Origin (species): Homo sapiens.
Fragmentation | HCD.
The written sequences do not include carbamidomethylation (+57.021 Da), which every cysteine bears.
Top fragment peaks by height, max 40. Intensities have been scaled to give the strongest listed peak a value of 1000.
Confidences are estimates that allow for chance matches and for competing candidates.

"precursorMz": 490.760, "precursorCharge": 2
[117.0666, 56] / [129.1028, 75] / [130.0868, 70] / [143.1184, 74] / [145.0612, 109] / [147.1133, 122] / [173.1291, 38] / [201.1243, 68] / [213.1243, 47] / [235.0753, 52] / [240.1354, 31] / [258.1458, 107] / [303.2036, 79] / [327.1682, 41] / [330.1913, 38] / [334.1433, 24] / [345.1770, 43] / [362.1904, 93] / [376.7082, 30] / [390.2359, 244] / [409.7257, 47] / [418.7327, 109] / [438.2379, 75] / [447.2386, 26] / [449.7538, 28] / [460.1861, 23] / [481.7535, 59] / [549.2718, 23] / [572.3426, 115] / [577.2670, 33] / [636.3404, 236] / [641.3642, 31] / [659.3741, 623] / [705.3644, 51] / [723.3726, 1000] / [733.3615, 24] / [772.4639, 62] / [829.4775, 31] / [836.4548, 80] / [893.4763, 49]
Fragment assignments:
mz,ion
147.1133,y(1) +K
303.2036,y(3) +GV
390.2359,y(4) +S
636.3404,y(6) +M(+15.99)V
723.3726,y(7) +S
362.1904,y(7)++
836.4548,y(8) +L
418.7327,y(8)++
893.4763,y(9) +G
447.2386,y(9)++
145.0612,b(2) +SG
258.1458,b(3) +L
345.1770,b(4) +S
129.1028,y(1)-H2O
130.0868,y(1)-NH3
572.3426,y(6)-CH4SO
659.3741,y(7)-CH4SO
705.3644,y(7)-H2O
330.1913,y(7)-CH4SO++
772.4639,y(8)-CH4SO
409.7257,y(8)-H2O++
829.4775,y(9)-CH4SO
438.2379,y(9)-H2O++
240.1354,b(3)-H2O
327.1682,b(4)-H2O
117.0666,a(2)
481.7535,parent-H2O++
173.1291,LS-CO internal
201.1243,LS internal
235.0753,SM(+15.99) internal
334.1433,SM(+15.99)V internal
Proposed sequence: SGLSM(+15.99)VSGVK (0.99)
Formula: C40H73N11O15S
Monoisotopic mass: 979.5008 Da
Explained intensity: 92%
Bonds covered: 7 of 9
Observed mass: 979.505 Da